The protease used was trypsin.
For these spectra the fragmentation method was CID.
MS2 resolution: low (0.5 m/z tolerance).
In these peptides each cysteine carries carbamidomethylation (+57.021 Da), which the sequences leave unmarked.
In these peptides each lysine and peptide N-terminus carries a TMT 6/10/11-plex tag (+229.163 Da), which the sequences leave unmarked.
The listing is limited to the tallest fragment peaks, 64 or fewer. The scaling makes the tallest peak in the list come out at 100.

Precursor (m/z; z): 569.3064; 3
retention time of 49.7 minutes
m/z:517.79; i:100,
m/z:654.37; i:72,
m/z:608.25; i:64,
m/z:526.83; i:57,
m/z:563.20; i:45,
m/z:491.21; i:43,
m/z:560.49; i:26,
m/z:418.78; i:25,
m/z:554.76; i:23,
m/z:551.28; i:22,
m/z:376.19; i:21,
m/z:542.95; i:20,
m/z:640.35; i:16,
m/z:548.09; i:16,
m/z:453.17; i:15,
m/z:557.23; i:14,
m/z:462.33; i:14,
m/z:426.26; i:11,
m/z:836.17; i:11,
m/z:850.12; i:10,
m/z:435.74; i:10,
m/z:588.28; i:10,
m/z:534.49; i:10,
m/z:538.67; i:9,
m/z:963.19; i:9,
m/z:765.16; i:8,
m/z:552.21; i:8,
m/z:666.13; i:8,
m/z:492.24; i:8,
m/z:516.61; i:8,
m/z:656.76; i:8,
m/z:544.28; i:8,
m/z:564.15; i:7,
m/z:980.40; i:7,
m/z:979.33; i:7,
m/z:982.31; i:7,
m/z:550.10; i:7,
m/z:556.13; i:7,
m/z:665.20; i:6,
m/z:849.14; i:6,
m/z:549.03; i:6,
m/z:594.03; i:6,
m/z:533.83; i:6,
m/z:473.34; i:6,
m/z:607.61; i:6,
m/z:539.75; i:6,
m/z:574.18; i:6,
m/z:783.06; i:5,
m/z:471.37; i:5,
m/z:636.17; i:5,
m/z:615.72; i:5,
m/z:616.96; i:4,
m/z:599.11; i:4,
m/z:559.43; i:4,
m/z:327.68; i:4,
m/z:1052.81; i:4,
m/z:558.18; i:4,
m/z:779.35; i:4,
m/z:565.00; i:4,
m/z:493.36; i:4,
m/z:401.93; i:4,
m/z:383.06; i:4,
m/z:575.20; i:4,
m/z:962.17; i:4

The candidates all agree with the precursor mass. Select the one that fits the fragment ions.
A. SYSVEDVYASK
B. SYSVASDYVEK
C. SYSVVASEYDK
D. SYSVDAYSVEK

Option: C; peptide: SYSVVASEYDK. The counts of b and y ions that match are 3 for A, 2 for B, 11 for C and 2 for D.

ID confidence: very strong, 99%
Annotated peaks:
- y(1), 376.19
- b(6)^2, 418.78
- y(5)^2, 435.74
- b(7)-18^2, 453.17
- y(6)^2, 471.37
- y(2), 491.21
- y(2) iso1, 492.24
- b(8)-18^2, 517.79
- b(8)^2, 526.83
- p-18^3, 563.20
- b(9)^2, 608.25
- y(3), 654.37
- b(5) or y(4)-18, 765.16
- b(6), 836.17